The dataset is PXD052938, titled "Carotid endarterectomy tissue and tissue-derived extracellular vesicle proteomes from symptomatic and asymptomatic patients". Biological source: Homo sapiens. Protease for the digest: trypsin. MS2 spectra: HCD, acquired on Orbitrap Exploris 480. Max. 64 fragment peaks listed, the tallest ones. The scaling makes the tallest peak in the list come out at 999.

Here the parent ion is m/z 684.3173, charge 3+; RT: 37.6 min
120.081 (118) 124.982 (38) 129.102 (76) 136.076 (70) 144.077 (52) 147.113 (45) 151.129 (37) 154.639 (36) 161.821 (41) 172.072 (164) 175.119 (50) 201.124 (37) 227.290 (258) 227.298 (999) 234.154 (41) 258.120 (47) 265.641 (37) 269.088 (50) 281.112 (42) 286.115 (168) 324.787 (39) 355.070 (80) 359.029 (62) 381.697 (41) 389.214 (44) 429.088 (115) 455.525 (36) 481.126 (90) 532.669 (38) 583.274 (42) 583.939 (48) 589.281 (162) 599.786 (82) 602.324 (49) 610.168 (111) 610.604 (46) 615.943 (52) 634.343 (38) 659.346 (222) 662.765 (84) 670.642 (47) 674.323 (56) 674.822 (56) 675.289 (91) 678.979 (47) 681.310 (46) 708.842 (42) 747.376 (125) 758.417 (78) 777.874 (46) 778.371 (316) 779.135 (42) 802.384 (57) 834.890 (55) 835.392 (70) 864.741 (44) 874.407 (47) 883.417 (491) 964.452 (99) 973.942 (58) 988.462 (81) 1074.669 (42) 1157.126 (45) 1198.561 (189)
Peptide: NGNPNGEGLPHWPEYNQK, 99%
Formula: C90H127N27O29; Bonds covered: 9 of 17; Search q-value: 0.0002; Source protein: Liver carboxylesterase 1 (CES1, P23141); Protein positions: 506-523; Organism: Homo sapiens; Order not fixed by the main ion series: N1-G2, G6-L9, P10-H11, P13-Y15, N16-Q17
Matched peaks:
120.081 (118) [none] 124.982 (38) [none] 129.102 (76) [y1-H2O] 136.076 (70) [immonium Y] 144.077 (52) [a2] 147.113 (45) [y1] 151.129 (37) [none] 154.639 (36) [none] 161.821 (41) [none] 172.072 (164) [b2] 175.119 (50) [none] 201.124 (37) [none] 227.290 (258) [none] 227.298 (999) [none] 234.154 (41) [none] 258.120 (47) [a3] 265.641 (37) [none] 269.088 (50) [b3-NH3] 281.112 (42) [none] 286.115 (168) [b3] 324.787 (39) [none] 355.070 (80) [none] 359.029 (62) [none] 381.697 (41) [none] 389.214 (44) [y3] 429.088 (115) [none] 455.525 (36) [none] 481.126 (90) [none] 532.669 (38) [none] 583.274 (42) [none] 583.939 (48) [none] 589.281 (162) [y15(3+)] 599.786 (82) [y9(2+)] 602.324 (49) [none] 610.168 (111) [none] 610.604 (46) [none] 615.943 (52) [none] 634.343 (38) [none] 659.346 (222) [none] 662.765 (84) [none] 670.642 (47) [none] 674.323 (56) [none] 674.822 (56) [none] 675.289 (91) [none] 678.979 (47) [none] 681.310 (46) [none] 708.842 (42) [none] 747.376 (125) [none] 758.417 (78) [none] 777.874 (46) [y13(2+)] 778.371 (316) [y6] 779.135 (42) [none] 802.384 (57) [none] 834.890 (55) [y14(2+)] 835.392 (70) [y14(2+)+i] 864.741 (44) [none] 874.407 (47) [y15-H2O(2+)] 883.417 (491) [y15(2+)] 964.452 (99) [y7] 973.942 (58) [none] 988.462 (81) [none] 1074.669 (42) [none] 1157.126 (45) [none] 1198.561 (189) [y9]